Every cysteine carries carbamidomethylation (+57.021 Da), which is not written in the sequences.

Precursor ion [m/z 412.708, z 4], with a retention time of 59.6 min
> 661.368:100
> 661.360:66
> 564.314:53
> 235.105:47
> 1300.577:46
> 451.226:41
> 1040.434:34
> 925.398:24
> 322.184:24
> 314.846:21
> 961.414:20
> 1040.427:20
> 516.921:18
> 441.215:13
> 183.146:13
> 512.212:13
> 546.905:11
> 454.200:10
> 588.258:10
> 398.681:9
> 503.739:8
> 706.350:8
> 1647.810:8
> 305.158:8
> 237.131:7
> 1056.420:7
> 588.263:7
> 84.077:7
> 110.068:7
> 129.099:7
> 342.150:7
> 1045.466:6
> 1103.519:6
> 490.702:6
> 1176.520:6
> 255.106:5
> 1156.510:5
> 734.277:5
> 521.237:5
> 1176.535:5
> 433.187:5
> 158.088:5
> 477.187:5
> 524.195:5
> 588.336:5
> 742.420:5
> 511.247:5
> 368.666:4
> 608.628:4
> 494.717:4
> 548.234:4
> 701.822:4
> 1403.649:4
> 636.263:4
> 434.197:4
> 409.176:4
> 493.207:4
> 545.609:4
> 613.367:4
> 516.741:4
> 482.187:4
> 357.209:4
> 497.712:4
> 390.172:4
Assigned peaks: no assignments
Candidate: unknown
Observed mass: 1646.803 Da

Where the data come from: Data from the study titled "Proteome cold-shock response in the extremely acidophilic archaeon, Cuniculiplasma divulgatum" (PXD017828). Sampled organism(s): Cuniculiplasma divulgatum. The study asks how the acidophilic archaeon Cuniculiplasma divulgatum responds to a short cold shock. Triplicate exponential cultures grown at 37 °C were split; one half was placed at 0 °C for 3 h while the other half stayed at 37 °C, and intracellular proteomes were compared by label-free quantification. Conditions of this sample: strain: S5 (JCM 30642T); material: cells; medium: modified DSMZ medium 88. Cleavage enzyme: trypsin.